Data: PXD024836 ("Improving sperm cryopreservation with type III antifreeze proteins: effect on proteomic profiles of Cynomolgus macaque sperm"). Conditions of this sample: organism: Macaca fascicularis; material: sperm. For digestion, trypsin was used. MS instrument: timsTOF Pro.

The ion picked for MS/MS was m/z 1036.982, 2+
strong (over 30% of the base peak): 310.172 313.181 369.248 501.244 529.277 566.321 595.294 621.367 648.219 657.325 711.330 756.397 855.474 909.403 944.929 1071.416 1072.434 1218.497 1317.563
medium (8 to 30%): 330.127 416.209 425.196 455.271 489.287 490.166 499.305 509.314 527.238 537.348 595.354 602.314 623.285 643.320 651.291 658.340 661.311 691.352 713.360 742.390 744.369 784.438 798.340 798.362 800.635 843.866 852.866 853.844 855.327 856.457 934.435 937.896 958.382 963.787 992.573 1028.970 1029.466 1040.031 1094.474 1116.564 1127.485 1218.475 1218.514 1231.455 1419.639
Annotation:
ion	m/z
y2+ +YK	310.172
y3+ +D	425.196
y5+ +GL	595.294
y9+	1071.416
y10+ +F	1218.514
y11+ +V	1317.563
y14++ +QC(+57.02)V	852.866
y15++ +I	909.403
y16++ +A	944.929
b4+	369.248
b6+ +QC(+57.02)	657.325
b7+ +V	756.397
b8+ +V	855.474
b10+ +FN	1116.564
y14-H2O++	843.866
int IQC(+57.02)V	501.244
Proposed sequence: ALAIQC(+57.02)VVFNC(+57.02)SDGLDYK (prob. 90%)
Modifications: carbamidomethylation on C6 and carbamidomethylation on C11 | Chemical formula: C90H141N23O29S2 | Monoisotopic mass: 2071.9707 Da | Bonds covered: 11 of 17 | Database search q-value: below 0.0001 | Measured neutral mass: 2071.949 Da | Order not shown by the fragments: A1-L2, Q5-C6, C11-D13, G14-L15, Y17-K18